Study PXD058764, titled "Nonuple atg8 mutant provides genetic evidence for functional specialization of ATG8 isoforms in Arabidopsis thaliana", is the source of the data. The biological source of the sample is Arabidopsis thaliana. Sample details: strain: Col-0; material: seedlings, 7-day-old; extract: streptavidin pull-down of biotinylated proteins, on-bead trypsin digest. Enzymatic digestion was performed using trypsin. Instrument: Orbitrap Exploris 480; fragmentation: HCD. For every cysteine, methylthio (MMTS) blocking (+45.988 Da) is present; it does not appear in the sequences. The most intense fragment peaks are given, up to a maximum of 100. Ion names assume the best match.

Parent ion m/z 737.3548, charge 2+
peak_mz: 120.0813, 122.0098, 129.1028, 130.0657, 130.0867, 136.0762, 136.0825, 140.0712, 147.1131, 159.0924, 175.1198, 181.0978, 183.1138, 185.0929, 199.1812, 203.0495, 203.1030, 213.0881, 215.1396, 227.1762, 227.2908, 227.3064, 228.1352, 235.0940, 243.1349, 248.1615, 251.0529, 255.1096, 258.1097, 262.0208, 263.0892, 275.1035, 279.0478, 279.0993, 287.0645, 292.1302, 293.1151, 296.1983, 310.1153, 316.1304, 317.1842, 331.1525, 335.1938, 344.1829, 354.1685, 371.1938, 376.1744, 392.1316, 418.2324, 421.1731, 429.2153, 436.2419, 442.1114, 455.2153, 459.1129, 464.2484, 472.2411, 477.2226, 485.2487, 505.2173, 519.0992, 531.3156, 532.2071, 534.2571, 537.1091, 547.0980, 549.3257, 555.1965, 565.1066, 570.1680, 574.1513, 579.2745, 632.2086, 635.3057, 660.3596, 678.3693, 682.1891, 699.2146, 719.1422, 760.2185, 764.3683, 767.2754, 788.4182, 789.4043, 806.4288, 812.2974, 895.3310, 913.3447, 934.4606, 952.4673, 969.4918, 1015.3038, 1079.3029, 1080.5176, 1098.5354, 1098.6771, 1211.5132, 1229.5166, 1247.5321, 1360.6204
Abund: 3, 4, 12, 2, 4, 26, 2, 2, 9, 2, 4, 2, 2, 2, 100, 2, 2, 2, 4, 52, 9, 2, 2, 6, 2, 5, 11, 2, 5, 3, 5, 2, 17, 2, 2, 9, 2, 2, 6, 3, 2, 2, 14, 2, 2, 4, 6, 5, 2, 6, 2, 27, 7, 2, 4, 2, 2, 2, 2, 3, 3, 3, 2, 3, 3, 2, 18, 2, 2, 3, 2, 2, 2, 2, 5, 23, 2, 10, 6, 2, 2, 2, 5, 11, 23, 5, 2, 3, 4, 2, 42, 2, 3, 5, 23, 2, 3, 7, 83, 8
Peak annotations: 147.1131 -> y1 +K | 248.1615 -> y2 +T | 335.1938 -> y3 +S | 436.2419 -> y4 +T | 549.3257 -> y5 +L | 678.3693 -> y6 +E | 806.4288 -> y7 +Q | 969.4918 -> y8 +Y | 485.2487 -> y8 2+ | 1098.5354 -> y9 +E | 1247.5321 -> y10 +C | 1360.6204 -> y11 +L | 227.1762 -> b2 +LL | 376.1744 -> b3 +C | 505.2173 -> b4 +E | 129.1028 -> y1-H2O | 130.0867 -> y1-NH3 | 317.1842 -> y3-H2O | 418.2324 -> y4-H2O | 531.3156 -> y5-H2O | 660.3596 -> y6-H2O | 788.4182 -> y7-H2O | 789.4043 -> y7-NH3 | 952.4673 -> y8-NH3 | 1080.5176 -> y9-H2O | 1229.5166 -> y10-H2O | 199.1812 -> a2 | 477.2226 -> a4 | 215.1396 -> int(LT) | 235.0940 -> int(LC-CO) | 243.1349 -> int(EL) | 251.0529 -> int(CE-CO) | 258.1097 -> int(QE) | 263.0892 -> int(LC) | 275.1035 -> int(EY-H2O) | 279.0478 -> int(CE) | 292.1302 -> int(YQ) | 293.1151 -> int(EY) | 344.1829 -> int(ELT) | 371.1938 -> int(QEL) | 392.1316 -> int(LCE) | 421.1731 -> int(EYQ) | 442.1114 -> int(CEY) | 472.2411 -> int(QELT) | 534.2571 -> int(YQEL) | 555.1965 -> int(LCEY) | 570.1680 -> int(CEYQ) | 136.0762 -> Imm-Y
Match: LLCEYQELTSTK 99%
Formula: C63H104N14O22S2
Matched intensity: 82%
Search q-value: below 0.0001